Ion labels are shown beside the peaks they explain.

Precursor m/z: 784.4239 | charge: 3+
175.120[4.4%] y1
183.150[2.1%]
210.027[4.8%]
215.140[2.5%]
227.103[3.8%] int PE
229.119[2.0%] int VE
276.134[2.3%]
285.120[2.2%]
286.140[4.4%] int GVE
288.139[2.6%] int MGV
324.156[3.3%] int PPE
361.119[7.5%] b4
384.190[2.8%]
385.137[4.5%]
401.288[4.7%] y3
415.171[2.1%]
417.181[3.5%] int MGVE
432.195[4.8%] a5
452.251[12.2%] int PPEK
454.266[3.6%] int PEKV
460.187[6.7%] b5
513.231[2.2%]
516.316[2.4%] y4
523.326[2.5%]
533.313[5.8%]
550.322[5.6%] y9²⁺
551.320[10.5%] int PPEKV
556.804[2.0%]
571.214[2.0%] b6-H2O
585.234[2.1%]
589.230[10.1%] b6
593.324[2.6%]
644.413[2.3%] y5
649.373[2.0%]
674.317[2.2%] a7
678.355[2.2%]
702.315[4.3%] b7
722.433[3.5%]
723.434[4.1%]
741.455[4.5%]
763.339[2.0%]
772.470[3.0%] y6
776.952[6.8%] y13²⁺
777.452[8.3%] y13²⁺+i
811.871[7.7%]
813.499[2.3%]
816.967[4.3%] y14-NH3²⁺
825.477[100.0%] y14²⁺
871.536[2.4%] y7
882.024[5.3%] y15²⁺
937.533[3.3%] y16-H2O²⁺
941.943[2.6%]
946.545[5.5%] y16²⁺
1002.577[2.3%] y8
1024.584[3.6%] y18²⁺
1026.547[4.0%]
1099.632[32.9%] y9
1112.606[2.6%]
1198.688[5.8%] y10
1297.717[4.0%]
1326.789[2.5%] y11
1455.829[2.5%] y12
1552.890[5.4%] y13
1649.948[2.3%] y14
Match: GDMGVEIPPEKVPMVQKDLIR
ID confidence: high, 99%
Formula: C103H175N27O31S2
Monoisotopic mass: 2350.2389 Da
Share of listed intensity explained: 78%
Backbone bonds with an ion: 17 of 20
Source protein: Pyruvate kinase (pyk, Q99TG5)
Protein positions: 244-264
Order not fixed by the main ion series: G1-M3

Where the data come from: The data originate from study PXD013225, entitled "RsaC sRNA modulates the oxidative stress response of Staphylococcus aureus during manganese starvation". The origin of the sample is Staphylococcus aureus. The sample: material: cytoplasmic proteins; method: label-free nanoLC-MS/MS. The sample was digested using trypsin.